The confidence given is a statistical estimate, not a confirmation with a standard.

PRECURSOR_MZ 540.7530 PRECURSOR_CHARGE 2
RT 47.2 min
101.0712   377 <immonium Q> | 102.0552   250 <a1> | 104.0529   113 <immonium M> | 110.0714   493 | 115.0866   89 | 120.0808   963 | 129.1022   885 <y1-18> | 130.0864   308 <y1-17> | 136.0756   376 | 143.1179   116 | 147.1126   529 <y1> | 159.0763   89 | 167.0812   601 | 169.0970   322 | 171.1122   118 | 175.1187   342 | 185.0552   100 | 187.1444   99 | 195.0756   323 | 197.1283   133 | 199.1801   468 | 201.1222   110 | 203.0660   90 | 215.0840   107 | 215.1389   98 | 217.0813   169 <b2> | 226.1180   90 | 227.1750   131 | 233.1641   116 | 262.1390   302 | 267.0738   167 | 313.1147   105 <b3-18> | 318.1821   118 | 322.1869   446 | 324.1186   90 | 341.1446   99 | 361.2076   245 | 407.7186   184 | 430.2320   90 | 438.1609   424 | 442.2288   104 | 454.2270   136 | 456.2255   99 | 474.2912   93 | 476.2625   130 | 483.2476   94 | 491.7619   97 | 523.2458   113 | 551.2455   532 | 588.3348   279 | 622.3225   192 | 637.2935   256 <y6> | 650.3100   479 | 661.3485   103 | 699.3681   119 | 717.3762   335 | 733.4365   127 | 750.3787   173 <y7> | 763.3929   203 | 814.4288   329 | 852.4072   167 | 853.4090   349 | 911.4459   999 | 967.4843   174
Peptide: ESNIQTM(ox)GGK, probability 90%
Modified residues: oxidation on M7 | Calculated monoisotopic mass: 1079.4917 Da | Matched intensity: 20% | Cleavages seen: 4 of 9 | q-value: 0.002 | Source protein: Gastrotropin (FABP6, P51161) | Protein positions: 69-78 | Taxon: Homo sapiens | Observed mass: 1079.491 Da

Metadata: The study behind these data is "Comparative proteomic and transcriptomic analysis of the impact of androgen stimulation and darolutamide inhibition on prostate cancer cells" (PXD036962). Sample origin: Homo sapiens. Androgen-sensitive VCaP prostate cancer cells were stimulated with the synthetic androgen R1881 and treated with the AR antagonist darolutamide, and profiled by label-free proteomics at two time points. The study compares protein responses with transcript responses to androgen stimulation and AR inhibition. VCaP cells lysed in 5% SDS, trypsin digestion (S-trap), high-pH reverse phase fractionation into 6 fractions, 2 h nanoLC-MS/MS on Q Exactive Plus, label-free quantification with MaxQuant. Experimental condition: strain: VCaP; material: prostate cancer cell line. Proteins were cut into peptides with trypsin. Tandem mass spectra were obtained on Q Exactive Plus by means of HCD fragmentation.